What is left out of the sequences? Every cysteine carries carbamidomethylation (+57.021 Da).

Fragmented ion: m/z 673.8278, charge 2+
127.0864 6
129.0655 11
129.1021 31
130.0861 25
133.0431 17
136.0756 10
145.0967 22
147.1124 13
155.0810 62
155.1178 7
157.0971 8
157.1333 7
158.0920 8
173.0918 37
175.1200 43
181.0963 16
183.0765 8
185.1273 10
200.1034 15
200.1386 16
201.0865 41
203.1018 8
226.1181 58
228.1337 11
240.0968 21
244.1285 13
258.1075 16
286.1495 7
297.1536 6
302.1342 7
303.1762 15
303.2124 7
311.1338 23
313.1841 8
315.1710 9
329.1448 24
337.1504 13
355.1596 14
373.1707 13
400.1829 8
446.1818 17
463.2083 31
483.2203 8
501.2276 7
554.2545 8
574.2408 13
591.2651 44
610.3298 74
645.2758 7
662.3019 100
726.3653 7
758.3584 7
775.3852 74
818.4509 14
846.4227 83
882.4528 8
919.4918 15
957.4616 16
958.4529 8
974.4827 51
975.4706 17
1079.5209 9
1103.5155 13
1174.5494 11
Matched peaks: 133.04 -> immonium C(cam), 145.10 -> a2+, 155.08 -> b2-H2O+, 157.13 -> internal AL-CO, 158.09 -> y1-NH3+, 173.09 -> b2+, 175.12 -> y1+, 183.08 -> internal AE-H2O, 185.13 -> internal AL, 200.10 -> internal QA, 201.09 -> internal AE, 226.12 -> b3-H2O+, 240.10 -> internal EQ-H2O, 244.13 -> b3+, 258.11 -> internal EQ, 286.15 -> y2-NH3+, 302.13 -> internal TAE, 303.18 -> y2+, 311.13 -> internal AEQ-H2O, 313.18 -> internal QAL, 329.14 -> internal AEQ, 355.16 -> b4-H2O+, 373.17 -> b4+, 400.18 -> internal AEQA, 446.18 -> y3-NH3+, 463.21 -> y3+, 483.22 -> b5-H2O+, 501.23 -> b5+, 554.25 -> b6-H2O+, 574.24 -> y4-NH3+, 591.27 -> y4+, 645.28 -> y5-NH3+, 662.30 -> y5+, 758.36 -> y6-NH3+, 775.39 -> y6+, 846.42 -> y7+, 957.46 -> y8-NH3+, 974.48 -> y8+, 1103.52 -> y9+, 1174.55 -> y10+
Sequence: ATAEQALAQCQR
Conf.: 0.99
Calculated monoisotopic mass: 1345.6408 Da | Share of listed intensity explained: 74% | Measured neutral mass: 1345.641 Da | Residues the ladder does not order: A1-T2

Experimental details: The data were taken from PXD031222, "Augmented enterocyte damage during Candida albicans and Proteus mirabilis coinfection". The study's record names Candida albicans and Proteus mirabilis HI4320. The sample: strain: HI4320; medium: KBM cell culture medium; treatment: none (unconditioned medium); time: 5 h. Cleavage enzyme: trypsin. Mass spectrometer used: Q Exactive HF.